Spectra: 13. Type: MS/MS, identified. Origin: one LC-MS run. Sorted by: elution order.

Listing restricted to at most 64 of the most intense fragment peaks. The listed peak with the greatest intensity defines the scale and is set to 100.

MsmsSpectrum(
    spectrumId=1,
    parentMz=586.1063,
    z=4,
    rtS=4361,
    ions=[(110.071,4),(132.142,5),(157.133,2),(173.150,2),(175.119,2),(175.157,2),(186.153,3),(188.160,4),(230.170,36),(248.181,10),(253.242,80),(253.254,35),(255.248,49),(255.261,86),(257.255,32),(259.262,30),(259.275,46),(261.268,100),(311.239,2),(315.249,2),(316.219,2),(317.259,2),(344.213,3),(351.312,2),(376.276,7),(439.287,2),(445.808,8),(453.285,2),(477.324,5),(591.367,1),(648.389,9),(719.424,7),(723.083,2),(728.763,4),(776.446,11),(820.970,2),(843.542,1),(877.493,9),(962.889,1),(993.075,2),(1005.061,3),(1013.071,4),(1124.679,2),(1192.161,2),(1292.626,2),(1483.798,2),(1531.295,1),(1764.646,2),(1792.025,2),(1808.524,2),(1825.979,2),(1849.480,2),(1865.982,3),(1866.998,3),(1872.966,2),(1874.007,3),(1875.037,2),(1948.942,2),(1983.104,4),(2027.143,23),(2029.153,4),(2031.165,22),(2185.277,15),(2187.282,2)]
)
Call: [+229.1629]-NK[+229.1629]GFTTK[+229.1629]TGAGNTK[+229.1629]
ID confidence: 0.90
Molecular formula: C92[13C]16H181N23[15N]4O29
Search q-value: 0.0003
Protein: ZP domain-containing protein (MGAL_10B089244, A0A8B6GJD2)
Ion assignments:
230.17 tag ion
776.45 y_6
877.49 y_7
648.39 y_4
719.42 y_5
376.28 y_1
477.32 y_2
344.21 b_1
453.29 b_4 2+
820.97 y_12 2+
316.22 a_1
591.37 y_3

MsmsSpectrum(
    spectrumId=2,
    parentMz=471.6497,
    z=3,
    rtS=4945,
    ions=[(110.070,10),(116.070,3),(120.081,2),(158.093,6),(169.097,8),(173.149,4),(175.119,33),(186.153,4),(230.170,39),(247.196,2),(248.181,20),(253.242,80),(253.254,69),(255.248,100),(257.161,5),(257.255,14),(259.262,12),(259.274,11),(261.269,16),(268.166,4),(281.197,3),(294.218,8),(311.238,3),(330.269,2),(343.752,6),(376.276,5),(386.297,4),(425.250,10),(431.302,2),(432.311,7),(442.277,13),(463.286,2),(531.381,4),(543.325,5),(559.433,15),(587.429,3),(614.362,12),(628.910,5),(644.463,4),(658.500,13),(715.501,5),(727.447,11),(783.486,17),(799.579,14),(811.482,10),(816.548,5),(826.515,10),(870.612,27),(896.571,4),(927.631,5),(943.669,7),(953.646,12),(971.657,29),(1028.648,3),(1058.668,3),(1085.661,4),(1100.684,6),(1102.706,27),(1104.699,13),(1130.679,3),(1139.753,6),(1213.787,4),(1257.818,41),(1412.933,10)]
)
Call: [+229.1629]-K[+229.1629]VLATPAVR
ID confidence: 0.90
Molecular formula: C59[13C]8H119N15[15N]2O15
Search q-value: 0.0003
Protein: Dihydrolipoamide acetyltransferase component of pyruvate dehydrogenase complex (MGAL_10B015372, A0A8B6H9P5)
Ion assignments:
230.17 tag ion
175.12 y_1
971.66 b_5
870.61 b_4
559.43 a_1
799.58 b_3
442.28 y_4
658.50 a_2
953.65 b_5-H2O
614.36 y_6
727.45 y_7
826.52 y_8
1412.93 p
425.25 y_4-NH3
294.22 b_1 2+
943.67 a_5
343.75 b_2 2+
1139.75 b_7
158.09 y_1-NH3
543.33 y_5
257.16 y_2-NH3
268.17 internal PAV
587.43 b_1

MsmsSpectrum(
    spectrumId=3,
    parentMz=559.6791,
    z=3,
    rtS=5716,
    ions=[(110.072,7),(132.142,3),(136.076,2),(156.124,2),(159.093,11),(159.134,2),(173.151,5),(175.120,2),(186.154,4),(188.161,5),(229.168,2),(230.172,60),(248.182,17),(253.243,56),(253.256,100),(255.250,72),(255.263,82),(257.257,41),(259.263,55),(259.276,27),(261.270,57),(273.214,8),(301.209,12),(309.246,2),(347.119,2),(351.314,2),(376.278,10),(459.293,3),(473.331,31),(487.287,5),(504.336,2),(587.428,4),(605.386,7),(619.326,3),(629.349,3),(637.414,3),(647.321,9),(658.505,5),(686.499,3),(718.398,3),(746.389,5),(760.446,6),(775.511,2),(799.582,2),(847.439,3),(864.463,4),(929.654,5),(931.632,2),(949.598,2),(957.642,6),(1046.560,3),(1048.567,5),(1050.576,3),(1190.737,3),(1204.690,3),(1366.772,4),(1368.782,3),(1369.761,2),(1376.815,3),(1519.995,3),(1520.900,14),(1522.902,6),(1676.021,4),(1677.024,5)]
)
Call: [+229.1629]-AWC[+57.0215]VTK[+229.1629]PK[+229.1629]
ID confidence: 0.90
Molecular formula: C69[13C]12H132N15[15N]3O17S
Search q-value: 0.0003
Ion assignments:
230.17 tag ion
473.33 y_2
301.21 b_1
159.09 Imm-W
376.28 y_1
647.32 b_3
273.21 a_1
746.39 b_4
1677.02 p
487.29 b_2
619.33 a_3
847.44 b_5
1204.69 b_6
1190.74 y_6
1376.82 y_7
459.29 a_2
718.40 a_4
931.63 y_4

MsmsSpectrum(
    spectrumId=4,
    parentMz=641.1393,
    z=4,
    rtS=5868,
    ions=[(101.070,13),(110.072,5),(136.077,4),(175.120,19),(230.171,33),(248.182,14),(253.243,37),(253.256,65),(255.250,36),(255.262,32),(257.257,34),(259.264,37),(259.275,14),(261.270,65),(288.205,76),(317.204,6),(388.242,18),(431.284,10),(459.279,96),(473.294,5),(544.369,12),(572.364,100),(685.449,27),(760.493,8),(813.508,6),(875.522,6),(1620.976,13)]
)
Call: [+229.1629]-SAALIQQSTTVK[+229.1629]DK[+229.1629]DIR
ID confidence: 0.99
Molecular formula: C103[13C]12H200N27[15N]3O34
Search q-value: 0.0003
Protein: Large ribosomal subunit protein uL6 (MGAL_10B005528, A0A8B6D5A0)
Ion assignments:
572.36 b_4
459.28 b_3
288.21 y_2
230.17 tag ion
685.45 b_5
175.12 y_1
388.24 b_2
101.07 Imm-Q
1620.98 y_10
544.37 a_4
431.28 a_3
760.49 y_4
317.20 b_1
813.51 b_6
875.52 y_5
473.29 internal K[+229.1629]D

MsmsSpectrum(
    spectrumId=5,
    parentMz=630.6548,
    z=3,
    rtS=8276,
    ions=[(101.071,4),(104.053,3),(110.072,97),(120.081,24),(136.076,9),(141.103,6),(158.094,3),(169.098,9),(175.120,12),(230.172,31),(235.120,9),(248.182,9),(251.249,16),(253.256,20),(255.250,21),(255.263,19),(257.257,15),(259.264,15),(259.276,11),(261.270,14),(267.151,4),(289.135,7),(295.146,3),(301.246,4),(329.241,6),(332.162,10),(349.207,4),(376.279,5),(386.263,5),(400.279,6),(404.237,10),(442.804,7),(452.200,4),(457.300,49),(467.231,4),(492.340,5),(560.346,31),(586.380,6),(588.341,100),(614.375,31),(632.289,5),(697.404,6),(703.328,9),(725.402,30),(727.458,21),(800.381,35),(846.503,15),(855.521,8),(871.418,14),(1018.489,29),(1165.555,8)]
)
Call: [+229.1629]-VAGMHFFAPAYYMR
ID confidence: 0.99
Molecular formula: C87[13C]4H129N20[15N]O19S2
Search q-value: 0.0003
Protein: Peroxisomal bifunctional enzyme (MGAL_10B016883, A0A8B6C3S0)
Ion assignments:
588.34 b_4
110.07 Imm-H
457.30 b_3
800.38 y_6
560.35 a_4
230.17 tag ion
725.40 b_5
1018.49 y_8
120.08 Imm-F
871.42 y_7
175.12 y_1
332.16 internal PAY
169.10 internal AP
703.33 y_5
136.08 Imm-Y
1165.56 y_9
289.14 y_2-NH3
329.24 b_1
697.40 a_5
400.28 b_2
141.10 internal AP-CO
632.29 y_4
301.25 a_1
452.20 y_3-NH3
267.15 internal FF-CO
104.05 Imm-M
295.15 internal FF
158.09 y_1-NH3

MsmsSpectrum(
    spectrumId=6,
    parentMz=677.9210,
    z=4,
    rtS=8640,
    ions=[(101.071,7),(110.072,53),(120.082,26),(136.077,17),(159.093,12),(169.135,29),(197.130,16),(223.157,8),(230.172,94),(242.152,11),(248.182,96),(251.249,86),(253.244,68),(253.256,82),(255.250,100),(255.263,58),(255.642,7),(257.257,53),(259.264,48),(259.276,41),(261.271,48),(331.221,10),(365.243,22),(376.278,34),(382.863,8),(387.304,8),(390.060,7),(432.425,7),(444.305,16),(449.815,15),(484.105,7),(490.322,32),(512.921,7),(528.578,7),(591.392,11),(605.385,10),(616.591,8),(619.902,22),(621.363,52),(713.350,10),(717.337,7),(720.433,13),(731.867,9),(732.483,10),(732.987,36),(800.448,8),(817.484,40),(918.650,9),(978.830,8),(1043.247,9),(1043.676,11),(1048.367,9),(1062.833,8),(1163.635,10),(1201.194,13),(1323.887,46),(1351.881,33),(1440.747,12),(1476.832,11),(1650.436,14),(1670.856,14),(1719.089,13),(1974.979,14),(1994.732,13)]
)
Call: [+229.1629]-TLPK[+229.1629]PVSGILLQGEPVMNK[+229.1629]
ID confidence: 0.99
Molecular formula: C115[13C]12H217N26[15N]3O32S
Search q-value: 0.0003
Protein: Saposin (MGAL_10B011361, A0A8B6D0W8)
Ion assignments:
230.17 tag ion
621.36 y_3
1323.89 a_9
817.48 y_5
732.99 b_10 2+
376.28 y_1
1351.88 b_9
490.32 y_2
619.90 b_8 2+
444.31 b_2
449.82 b_4 2+
720.43 y_4
591.39 b_7 2+
331.22 b_1
101.07 Imm-Q

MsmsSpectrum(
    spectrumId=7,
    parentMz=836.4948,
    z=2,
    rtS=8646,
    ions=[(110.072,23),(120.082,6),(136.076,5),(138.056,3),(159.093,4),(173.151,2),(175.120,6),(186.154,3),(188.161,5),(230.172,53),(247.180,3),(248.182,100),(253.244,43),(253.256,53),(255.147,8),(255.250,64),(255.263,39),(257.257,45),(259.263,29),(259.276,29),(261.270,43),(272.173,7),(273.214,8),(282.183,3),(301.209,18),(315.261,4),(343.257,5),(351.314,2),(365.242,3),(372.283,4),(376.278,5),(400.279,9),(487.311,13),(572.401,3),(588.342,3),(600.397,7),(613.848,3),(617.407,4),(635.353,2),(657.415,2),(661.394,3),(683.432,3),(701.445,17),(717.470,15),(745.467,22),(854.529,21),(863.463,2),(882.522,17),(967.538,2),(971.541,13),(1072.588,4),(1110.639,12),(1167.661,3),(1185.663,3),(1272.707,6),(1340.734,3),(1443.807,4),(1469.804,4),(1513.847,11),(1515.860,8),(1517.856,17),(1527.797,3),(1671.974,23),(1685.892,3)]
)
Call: [+229.1629]-AVSLTPLASMTVPR
ID confidence: 0.90
Molecular formula: C71[13C]4H131N18[15N]O21S
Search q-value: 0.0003
Protein: Influenza virus NS1A-binding protein (MGAL_10B067324, A0A8B6D1F6)
Ion assignments:
230.17 tag ion
1671.97 p
301.21 b_1
701.45 b_5
487.31 b_3
971.54 y_9
400.28 b_2
273.21 a_1
255.15 y_2-NH3
600.40 b_4
272.17 y_2
1272.71 y_12
175.12 y_1
1072.59 y_10
372.28 a_2
1167.66 y_11-H2O
683.43 b_5-H2O
572.40 a_4

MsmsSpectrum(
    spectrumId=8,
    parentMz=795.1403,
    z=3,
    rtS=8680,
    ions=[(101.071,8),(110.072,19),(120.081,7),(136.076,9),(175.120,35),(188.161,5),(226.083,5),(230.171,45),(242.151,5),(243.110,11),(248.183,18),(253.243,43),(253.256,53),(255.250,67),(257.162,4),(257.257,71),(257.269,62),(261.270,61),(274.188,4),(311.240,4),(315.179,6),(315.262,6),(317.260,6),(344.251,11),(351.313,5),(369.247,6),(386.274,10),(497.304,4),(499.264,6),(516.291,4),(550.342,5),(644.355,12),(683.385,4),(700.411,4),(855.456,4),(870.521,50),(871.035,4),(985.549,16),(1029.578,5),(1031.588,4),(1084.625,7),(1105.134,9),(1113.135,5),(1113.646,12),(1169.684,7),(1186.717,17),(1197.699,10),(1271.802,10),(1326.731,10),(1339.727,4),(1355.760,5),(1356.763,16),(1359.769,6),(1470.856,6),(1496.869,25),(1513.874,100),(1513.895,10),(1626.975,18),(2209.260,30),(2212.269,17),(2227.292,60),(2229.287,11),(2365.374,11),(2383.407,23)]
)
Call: [+229.1629]-RQWK[+229.1629]ELVDILQNQVR
ID confidence: 0.99
Molecular formula: C101[13C]8H181N29[15N]2O28
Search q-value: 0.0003
Protein: Vitellogenin (MGAL_10B083961, A0A8B6F3S5)
Ion assignments:
870.52 y_7
230.17 tag ion
175.12 y_1
1496.87 b_8-NH3
2383.41 p
1626.98 b_9
1186.72 b_5
985.55 y_8
644.36 y_5
1197.70 y_10
1513.90 b_8
386.27 b_1
1326.73 y_11
1105.13 b_14 2+
101.07 Imm-Q
1084.63 y_9
1169.68 b_5-NH3
499.26 y_4-NH3
700.41 b_3
683.39 b_3-NH3
516.29 y_4
257.16 y_2-NH3
274.19 y_2
497.30 b_2-NH3

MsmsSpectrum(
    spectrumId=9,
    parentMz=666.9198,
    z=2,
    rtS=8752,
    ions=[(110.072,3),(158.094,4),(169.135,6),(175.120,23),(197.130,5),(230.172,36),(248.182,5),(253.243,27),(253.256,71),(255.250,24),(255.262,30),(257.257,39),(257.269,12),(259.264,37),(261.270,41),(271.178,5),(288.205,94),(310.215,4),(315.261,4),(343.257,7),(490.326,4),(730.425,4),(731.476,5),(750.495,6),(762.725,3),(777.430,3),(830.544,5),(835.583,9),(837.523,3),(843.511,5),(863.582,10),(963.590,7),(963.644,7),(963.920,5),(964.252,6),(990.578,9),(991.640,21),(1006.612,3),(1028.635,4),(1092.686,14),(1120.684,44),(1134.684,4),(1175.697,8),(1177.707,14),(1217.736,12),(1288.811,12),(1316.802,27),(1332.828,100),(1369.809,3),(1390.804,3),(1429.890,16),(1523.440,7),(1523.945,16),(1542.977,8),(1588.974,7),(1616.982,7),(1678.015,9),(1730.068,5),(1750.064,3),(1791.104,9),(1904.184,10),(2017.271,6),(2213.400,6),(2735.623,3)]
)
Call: [+229.1629]-LFLAGVAASVR
ID confidence: 0.90
Molecular formula: C59[13C]4H106N15[15N]O15
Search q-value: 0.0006
Protein: Solute carrier family 26, member 5 (MGAL_10B073175, A0A8B6BRP8)
Ion assignments:
1332.83 p
230.17 tag ion
175.12 y_1
990.58 y_10
343.26 b_1
731.48 b_5
830.54 b_6
843.51 y_9
730.43 y_8
158.09 y_1-NH3
315.26 a_1
490.33 b_2

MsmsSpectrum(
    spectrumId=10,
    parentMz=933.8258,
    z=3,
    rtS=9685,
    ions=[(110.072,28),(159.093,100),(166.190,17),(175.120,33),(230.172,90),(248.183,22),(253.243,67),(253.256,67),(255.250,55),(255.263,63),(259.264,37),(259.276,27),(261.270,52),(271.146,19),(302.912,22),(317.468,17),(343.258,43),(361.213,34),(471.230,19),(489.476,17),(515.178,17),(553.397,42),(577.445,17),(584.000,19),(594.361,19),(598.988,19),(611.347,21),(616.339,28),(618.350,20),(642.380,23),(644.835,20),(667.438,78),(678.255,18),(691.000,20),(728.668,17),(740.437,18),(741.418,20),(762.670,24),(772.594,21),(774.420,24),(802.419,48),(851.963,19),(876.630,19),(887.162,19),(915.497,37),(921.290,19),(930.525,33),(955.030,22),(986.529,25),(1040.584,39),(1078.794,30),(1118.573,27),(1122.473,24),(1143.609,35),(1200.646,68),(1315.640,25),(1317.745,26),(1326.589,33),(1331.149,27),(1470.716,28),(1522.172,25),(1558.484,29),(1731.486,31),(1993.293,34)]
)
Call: [+229.1629]-MPASWLAQGAGYHGNVSNALWALR
ID confidence: 0.90
Molecular formula: C124[13C]4H192N35[15N]O33S
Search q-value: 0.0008
Protein: Protein polybromo-1 (MGAL_10B062630, A0A8B6GH89)
Ion assignments:
159.09 Imm-W
230.17 tag ion
1200.65 y_11
802.42 b_5
915.50 b_6
361.21 b_1
930.53 y_8
175.12 y_1
616.34 b_4
110.07 Imm-H
986.53 b_7
774.42 a_5

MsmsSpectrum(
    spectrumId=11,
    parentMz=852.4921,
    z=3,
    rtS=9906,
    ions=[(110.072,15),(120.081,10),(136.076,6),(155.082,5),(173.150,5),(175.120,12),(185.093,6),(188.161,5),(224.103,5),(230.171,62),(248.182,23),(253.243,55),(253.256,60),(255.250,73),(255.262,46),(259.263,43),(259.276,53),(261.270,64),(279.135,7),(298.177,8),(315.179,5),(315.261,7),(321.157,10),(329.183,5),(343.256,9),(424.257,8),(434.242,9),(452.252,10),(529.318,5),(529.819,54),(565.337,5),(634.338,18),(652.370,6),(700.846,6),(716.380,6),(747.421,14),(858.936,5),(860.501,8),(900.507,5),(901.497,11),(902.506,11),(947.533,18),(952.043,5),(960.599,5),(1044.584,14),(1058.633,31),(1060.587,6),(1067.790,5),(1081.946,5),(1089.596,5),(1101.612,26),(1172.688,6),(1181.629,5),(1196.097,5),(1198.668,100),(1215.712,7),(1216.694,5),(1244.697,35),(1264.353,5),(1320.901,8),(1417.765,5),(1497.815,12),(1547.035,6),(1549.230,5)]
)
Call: [+229.1629]-LNK[+229.1629]EDWLPGPSLISLQMR
ID confidence: 0.99
Molecular formula: C110[13C]8H193N27[15N]2O31S
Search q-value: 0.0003
Protein: DNA polymerase subunit gamma-1 (MGAL_10B075571, A0A8B6EW66)
Ion assignments:
1198.67 y_11
230.17 tag ion
529.82 b_5 2+
1244.70 b_6
1058.63 b_5
1101.61 y_10
947.53 y_8
634.34 y_5
1044.58 y_9
747.42 y_6
175.12 y_1
1497.82 y_13
452.25 internal PGPSL
343.26 b_1
298.18 internal PSL
860.50 y_7
315.26 a_1
716.38 internal NK[+229.1629]ED
1181.63 y_11-NH3
329.18 internal SLQ
565.34 internal PGPSLI

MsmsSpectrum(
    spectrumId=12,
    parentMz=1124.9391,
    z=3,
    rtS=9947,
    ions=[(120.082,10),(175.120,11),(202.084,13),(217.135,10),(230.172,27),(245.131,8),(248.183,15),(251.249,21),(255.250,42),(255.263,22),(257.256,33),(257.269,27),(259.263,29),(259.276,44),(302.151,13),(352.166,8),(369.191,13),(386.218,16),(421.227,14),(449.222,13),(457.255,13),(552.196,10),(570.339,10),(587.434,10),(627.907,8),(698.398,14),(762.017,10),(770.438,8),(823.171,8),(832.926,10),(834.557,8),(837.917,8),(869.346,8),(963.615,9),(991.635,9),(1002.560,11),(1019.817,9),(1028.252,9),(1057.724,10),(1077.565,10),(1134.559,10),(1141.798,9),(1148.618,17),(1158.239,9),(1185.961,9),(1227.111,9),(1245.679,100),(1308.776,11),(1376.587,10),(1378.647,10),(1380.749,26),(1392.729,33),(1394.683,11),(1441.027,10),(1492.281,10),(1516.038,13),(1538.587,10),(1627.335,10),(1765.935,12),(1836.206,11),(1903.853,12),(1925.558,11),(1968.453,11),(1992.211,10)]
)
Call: [+229.1629]-K[+229.1629]QFTTNSDGQTNSLFPFGFVQLAPNR
ID confidence: 0.90
Molecular formula: C147[13C]8H236N38[15N]2O44
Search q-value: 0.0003
Protein: Sialate O-acetylesterase (MGAL_10B084348, A0A8B6E4N6)
Ion assignments:
1245.68 y_11
1392.73 y_12
230.17 tag ion
1380.75 b_8
1148.62 y_10
386.22 y_3
698.40 y_6
449.22 internal FPFG
369.19 y_3-NH3
457.26 y_4
302.15 internal PFG
175.12 y_1
120.08 Imm-F
587.43 b_1
570.34 y_5
963.62 b_4
834.56 a_3
352.17 internal FGF

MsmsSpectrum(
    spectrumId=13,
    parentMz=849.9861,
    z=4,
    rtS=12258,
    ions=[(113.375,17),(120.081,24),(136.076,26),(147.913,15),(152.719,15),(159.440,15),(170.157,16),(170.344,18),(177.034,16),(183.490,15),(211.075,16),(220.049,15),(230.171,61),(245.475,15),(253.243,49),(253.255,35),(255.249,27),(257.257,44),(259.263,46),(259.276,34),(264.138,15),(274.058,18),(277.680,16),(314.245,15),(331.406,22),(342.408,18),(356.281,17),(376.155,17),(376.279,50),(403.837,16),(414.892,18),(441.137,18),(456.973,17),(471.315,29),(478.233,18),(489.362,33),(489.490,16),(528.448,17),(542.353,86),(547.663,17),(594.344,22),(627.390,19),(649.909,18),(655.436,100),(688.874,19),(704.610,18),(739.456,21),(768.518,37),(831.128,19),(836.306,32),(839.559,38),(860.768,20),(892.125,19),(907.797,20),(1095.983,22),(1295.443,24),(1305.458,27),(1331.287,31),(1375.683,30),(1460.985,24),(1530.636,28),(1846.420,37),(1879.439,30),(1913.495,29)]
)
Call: [+229.1629]-AVAALLAITDADK[+229.1629]SPQMNEFLSYIK[+229.1629]
ID confidence: 0.90
Molecular formula: C146[13C]12H257N32[15N]3O44S
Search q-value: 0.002
Ion assignments:
655.44 b_5
542.35 b_4
230.17 tag ion
376.28 y_1
839.56 b_7
768.52 b_6
489.36 y_2
471.32 b_3
136.08 Imm-Y
120.08 Imm-F
739.46 y_4

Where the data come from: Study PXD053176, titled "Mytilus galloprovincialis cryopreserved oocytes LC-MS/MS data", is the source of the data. The sample comes from Mytilus galloprovincialis. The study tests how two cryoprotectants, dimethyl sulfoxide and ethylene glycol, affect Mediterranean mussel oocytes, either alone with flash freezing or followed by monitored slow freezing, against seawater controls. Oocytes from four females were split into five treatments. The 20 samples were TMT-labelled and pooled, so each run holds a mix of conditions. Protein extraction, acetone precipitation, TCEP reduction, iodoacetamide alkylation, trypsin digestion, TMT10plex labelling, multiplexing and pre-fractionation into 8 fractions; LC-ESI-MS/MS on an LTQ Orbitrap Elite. Conditions of this sample: material: oocytes; multiplexed conditions: seawater control, DMSO 1.5 M, ethylene glycol 1.5 M, each cryoprotectant with flash freezing or monitored slow freezing; fraction: 8. Peptides were produced with trypsin as the protease. Note that the instrument was LTQ Orbitrap Elite.